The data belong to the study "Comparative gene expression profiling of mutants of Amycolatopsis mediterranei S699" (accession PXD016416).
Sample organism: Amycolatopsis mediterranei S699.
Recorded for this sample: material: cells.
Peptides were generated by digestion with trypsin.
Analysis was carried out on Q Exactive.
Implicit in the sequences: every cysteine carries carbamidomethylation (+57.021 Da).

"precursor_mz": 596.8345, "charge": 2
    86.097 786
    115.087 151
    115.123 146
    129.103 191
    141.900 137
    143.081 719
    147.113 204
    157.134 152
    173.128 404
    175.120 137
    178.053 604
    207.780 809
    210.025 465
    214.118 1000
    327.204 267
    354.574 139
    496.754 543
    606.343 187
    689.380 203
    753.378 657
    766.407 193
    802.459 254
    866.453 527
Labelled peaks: 214.118 [b3]; 86.097 [imm(L/I)]; 143.081 [b2]; 753.378 [y7]; 866.453 [y8]; 327.204 [b4]; 147.113 [y1]; 689.380 [y7-CH4SO]; 129.103 [y1-H2O]; 606.343 [y6]; 115.087 [a2]
Assignment: AAALIM(ox)TGSTIK
Confidence in the match: firm, 99%
Share of listed intensity explained: 55% | Organism: Amycolatopsis mediterranei | Order taken from the database: T7-I11